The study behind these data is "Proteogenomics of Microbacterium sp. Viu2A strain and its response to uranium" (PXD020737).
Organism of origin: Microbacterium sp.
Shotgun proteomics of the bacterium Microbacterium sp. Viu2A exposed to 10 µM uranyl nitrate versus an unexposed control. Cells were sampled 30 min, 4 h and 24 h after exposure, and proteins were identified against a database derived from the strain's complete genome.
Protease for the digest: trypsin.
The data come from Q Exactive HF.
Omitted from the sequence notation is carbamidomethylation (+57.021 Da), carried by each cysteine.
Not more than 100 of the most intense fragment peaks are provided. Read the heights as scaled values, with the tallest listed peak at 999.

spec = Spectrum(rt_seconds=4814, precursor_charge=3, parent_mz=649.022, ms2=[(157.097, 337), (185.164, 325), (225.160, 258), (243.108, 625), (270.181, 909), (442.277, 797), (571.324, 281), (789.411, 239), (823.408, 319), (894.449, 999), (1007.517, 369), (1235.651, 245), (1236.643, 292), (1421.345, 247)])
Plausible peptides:
1. VGLVGGQVDIIAHDEPGIR (90%)
Modified residues: none
Formula: C85H141N25O27
Cleavages seen: 8 of 18
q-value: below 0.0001
Ions assigned: 157.097 is b(2); 243.108 is int(GGQ); 270.181 is b(3); 442.277 is y(4); 571.324 is y(5); 823.408 is y(7); 894.449 is y(8); 1007.517 is y(9); 1235.651 is y(11)